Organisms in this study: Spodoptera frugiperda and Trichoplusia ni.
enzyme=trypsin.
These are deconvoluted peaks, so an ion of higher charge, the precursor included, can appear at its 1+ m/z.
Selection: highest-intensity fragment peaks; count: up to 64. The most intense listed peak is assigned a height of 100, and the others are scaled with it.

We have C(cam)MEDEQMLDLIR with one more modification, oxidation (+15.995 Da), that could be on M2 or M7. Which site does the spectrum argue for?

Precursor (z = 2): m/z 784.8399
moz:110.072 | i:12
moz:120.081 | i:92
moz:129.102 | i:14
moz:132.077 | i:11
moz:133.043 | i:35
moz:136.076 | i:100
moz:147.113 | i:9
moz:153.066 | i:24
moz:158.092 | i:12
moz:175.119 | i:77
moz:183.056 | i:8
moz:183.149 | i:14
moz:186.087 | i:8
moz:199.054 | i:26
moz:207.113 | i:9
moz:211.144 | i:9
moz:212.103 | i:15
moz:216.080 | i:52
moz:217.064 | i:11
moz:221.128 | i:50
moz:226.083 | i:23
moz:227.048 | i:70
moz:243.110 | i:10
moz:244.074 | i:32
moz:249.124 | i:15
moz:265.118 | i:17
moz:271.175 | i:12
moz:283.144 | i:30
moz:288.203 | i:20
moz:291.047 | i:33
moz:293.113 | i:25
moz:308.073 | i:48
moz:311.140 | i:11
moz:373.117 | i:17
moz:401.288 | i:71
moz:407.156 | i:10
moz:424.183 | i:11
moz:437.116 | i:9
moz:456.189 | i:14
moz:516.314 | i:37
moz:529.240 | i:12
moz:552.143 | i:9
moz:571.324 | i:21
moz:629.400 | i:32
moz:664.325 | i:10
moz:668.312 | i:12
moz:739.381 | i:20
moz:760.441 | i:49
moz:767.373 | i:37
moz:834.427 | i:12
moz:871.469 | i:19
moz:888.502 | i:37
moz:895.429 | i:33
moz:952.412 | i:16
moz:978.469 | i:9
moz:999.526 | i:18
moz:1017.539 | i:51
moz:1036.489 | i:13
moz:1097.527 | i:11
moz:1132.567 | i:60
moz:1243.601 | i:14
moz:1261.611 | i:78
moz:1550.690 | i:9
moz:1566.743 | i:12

The location is M2: C(cam)M(ox)EDEQMLDLIR. y8 at 1017.539, y9 at 1132.567 and y10 at 1261.611 will fit M2 but will not fit M7.

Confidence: confident, 99%
Peak identities:
a1: 133.04
y1-NH3: 158.09
y1: 175.12
b2-CH4SO: 244.07
y2-NH3: 271.18
y2: 288.20
b2: 308.07
b3-CH4SO: 373.12
y3: 401.29
b3: 437.12
y4: 516.31
b4: 552.14
y5: 629.40
y6: 760.44
y7-NH3: 871.47
y7: 888.50
y8-H2O: 999.53
y8: 1017.54
y9: 1132.57
y10-H2O: 1243.60
y10: 1261.61